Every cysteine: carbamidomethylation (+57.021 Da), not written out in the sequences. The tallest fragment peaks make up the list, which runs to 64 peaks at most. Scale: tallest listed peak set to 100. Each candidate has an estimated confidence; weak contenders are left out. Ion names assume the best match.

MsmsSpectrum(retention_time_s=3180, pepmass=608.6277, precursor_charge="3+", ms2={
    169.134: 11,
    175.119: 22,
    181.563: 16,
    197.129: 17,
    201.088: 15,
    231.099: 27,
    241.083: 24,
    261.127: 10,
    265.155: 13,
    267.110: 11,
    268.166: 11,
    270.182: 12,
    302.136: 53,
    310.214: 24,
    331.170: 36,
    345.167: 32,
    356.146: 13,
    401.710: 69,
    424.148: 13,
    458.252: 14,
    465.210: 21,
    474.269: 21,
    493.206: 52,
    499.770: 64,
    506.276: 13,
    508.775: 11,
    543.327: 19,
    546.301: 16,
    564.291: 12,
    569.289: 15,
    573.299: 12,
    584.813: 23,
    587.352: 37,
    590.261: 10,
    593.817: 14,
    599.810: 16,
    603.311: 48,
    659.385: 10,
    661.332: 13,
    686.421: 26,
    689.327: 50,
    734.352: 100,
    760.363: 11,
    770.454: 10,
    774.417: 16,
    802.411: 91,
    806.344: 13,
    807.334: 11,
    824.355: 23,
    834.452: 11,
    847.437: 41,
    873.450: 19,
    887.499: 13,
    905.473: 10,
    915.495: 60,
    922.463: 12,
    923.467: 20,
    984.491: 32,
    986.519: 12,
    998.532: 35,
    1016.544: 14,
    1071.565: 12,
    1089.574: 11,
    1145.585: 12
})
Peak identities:
  175.119 y1
  474.269 y3
  603.311 y4
  734.352 y5
  847.437 y6
  807.334 b7
Peptide: QNSQSFDK(+42.01)LMEK(+42.01)ER 40% / other 60%
Observed mass: 1822.861 Da

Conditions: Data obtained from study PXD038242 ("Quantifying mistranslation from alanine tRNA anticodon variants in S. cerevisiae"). The analysed material came from Saccharomyces cerevisiae. Sample details: material: cells; medium: medium lacking leucine and uracil. The sample was digested using trypsin. Instrument = Orbitrap Eclipse; fragmentation = HCD.